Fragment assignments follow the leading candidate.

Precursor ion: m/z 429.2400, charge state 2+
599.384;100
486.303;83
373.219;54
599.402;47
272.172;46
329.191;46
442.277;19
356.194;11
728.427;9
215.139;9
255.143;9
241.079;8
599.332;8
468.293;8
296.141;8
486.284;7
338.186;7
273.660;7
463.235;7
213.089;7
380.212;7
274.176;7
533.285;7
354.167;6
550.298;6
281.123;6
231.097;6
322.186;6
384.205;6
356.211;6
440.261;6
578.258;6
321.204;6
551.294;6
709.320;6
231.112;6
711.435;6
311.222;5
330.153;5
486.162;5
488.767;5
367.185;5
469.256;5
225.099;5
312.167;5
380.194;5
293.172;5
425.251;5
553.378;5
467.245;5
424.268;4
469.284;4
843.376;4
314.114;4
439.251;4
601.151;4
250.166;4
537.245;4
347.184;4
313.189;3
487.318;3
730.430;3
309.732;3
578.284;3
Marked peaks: 599.384 -> y5; 486.303 -> y4; 373.219 -> y3; 272.172 -> y2; 356.194 -> y3-NH3; 728.427 -> y6; 215.139 -> int IT; 255.143 -> y2-NH3; 241.079 -> b2-H2O; 468.293 -> y4-H2O; 354.167 -> b3-H2O; 231.097 -> a2; 467.245 -> b4-H2O
Putative peptide: EELITPR, confident
Mods: none | Elemental formula: C37H64N10O13 | Monoisotopic mass: 856.4654 Da | Precursor mass error: +0.0 ppm | Protein's organism: Caulobacter vibrioides | Observed mass: 856.465 Da

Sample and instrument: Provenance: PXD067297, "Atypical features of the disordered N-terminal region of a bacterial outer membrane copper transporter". The sample was prepared from Caulobacter vibrioides NA1000. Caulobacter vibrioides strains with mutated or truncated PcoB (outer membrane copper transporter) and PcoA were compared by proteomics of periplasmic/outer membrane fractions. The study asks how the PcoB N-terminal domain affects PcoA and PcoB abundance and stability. Sample conditions: strain: NA1000; medium: PYE. The proteins underwent trypsin digestion. Instrument: timsTOF Pro.